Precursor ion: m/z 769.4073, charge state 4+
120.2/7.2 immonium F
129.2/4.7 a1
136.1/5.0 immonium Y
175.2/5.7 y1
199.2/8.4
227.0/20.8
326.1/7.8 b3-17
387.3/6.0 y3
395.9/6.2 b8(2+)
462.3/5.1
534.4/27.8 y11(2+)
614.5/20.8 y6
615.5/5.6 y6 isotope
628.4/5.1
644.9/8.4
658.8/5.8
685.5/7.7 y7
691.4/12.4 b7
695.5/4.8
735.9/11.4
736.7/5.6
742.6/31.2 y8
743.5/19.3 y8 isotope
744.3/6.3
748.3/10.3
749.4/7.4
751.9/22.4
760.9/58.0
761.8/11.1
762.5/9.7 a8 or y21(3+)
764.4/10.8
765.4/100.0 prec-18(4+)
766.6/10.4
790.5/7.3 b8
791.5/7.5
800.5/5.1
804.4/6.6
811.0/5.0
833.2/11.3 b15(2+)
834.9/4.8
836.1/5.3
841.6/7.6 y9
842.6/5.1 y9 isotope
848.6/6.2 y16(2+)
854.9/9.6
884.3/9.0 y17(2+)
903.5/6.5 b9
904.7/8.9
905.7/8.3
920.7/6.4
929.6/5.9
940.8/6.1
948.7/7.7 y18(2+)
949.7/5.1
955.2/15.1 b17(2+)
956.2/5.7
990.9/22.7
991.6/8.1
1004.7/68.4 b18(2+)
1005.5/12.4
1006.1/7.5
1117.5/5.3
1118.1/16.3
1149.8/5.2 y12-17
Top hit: RADGGYAVLFEEAERPFVPEVGAGGLLVR
Certainty: 99%
Formula: C139H216N38O41
Theoretical neutral mass: 3073.5985 Da
Mass error: +0.5 ppm
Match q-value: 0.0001
Observed mass: 3073.600 Da
Order taken from the database: R1-A7, F10-E11, E14-R15, P16-F17, P19-E20, G24-L26, L27-V28

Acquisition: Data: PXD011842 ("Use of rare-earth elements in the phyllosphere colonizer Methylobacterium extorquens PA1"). The sample was taken from Methylorubrum extorquens PA1. Sample conditions: strain: PA1; material: bacterial cells; setting: in planta (Arabidopsis thaliana phyllosphere). Peptides were generated by digestion with trypsin. For these measurements the instrument was Orbitrap Fusion and fragmentation was done by HCD. Fragment m/z values are accurate only to about 0.5.